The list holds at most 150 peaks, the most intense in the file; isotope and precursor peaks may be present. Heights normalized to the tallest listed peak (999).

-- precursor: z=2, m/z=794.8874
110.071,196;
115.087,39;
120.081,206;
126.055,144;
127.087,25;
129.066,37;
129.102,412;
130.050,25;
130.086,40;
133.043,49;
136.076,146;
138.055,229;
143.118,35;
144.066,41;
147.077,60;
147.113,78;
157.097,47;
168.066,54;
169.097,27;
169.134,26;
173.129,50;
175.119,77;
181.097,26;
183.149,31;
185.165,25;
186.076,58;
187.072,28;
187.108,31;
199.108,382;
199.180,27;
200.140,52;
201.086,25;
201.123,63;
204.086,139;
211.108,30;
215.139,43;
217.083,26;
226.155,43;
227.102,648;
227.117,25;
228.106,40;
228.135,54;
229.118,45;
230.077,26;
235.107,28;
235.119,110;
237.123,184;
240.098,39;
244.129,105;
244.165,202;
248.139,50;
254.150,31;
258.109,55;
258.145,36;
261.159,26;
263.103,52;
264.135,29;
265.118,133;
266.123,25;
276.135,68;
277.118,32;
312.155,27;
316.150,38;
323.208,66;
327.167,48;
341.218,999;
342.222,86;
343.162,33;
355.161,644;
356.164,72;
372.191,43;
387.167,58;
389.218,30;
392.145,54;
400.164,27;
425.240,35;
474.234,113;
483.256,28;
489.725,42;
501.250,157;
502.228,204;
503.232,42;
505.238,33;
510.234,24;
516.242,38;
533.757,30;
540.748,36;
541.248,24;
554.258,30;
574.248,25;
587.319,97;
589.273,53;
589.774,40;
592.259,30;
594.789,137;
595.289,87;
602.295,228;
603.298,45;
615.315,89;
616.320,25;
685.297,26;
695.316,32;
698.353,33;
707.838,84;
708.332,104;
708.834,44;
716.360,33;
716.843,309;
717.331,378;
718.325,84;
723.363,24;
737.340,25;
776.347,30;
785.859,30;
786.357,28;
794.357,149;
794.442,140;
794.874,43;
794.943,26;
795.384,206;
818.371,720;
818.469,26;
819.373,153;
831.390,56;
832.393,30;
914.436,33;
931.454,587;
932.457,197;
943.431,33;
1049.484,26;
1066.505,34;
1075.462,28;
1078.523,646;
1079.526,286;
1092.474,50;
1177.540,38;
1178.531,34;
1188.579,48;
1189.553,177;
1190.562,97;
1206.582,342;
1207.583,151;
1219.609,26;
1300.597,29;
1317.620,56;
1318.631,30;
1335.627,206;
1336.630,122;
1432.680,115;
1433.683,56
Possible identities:
1. GVPEQFLTDTC(cam)PPK [confident]
Molecular formula: C70H109N17O23S | Precursor mass error: -0.0 ppm | Bonds covered: 11 of 13 | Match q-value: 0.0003 | Protein match: CD9 antigen (CD9, P30932) | Protein positions: 155-168 | Protein's organism: Bos taurus | Observed mass: 1587.760 Da | Peptide ends: one end was not made by the enzyme | Residues the ladder does not order: G1-V2, T8-D9
Peak annotations: 120.081 Imm-F, 129.102 a(2)+, 130.086 y(1)-NH3+, 133.043 Imm-C(cam), 147.113 y(1)+, 157.097 b(2)+, 199.108 internal PE-CO, 215.139 internal LT, 217.083 internal TD, 226.155 a(3)+, 227.102 internal PE, 228.106 internal PE 13C, 240.098 internal EQ-H2O, 244.165 y(2)+, 248.139 internal QF-CO, 254.150 b(3)+, 258.109 internal EQ, 261.159 internal FL, 276.135 internal QF, 323.208 y(3)-H2O+, 341.218 y(3)+, 342.222 y(3)+ 13C, 355.161 internal PEQ, 356.164 internal PEQ 13C, 389.218 internal QFL, 501.250 y(4)+, 502.228 internal PEQF, 503.232 internal PEQF 13C, 594.789 y(10)-H2O++, 595.289 y(10)-H2O++ 13C, 602.295 y(5)+, 603.298 y(5)+ 13C, 615.315 internal PEQFL, 616.320 internal PEQFL 13C, 707.838 y(12)-H2O++, 708.332 y(12)-NH3++, 708.834 y(12)-NH3++ 13C, 716.360 internal PEQFLT, 716.843 y(12)++, 818.371 y(7)+, 819.373 y(7)+ 13C, 914.436 y(8)-NH3+, 931.454 y(8)+, 932.457 y(8)+ 13C, 1078.523 y(9)+, 1079.526 y(9)+ 13C, 1188.579 y(10)-H2O+, 1189.553 y(10)-NH3+, 1190.562 y(10)-NH3+ 13C, 1206.582 y(10)+, 1207.583 y(10)+ 13C, 1317.620 y(11)-H2O+, 1318.631 y(11)-H2O+ 13C, 1335.627 y(11)+, 1336.630 y(11)+ 13C, 1432.680 y(12)+, 1433.683 y(12)+ 13C

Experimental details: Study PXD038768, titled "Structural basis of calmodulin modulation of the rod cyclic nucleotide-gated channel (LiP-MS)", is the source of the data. Source species: Bos taurus. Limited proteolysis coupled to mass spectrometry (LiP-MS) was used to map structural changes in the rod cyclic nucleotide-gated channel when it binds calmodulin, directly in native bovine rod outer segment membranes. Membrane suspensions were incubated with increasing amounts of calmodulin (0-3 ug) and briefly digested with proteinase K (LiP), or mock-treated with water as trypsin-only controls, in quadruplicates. Experimental condition: material: rod outer segment membranes. The enzyme used for digestion was trypsin. The instrument was Orbitrap Exploris 480, and the fragmentation method was HCD.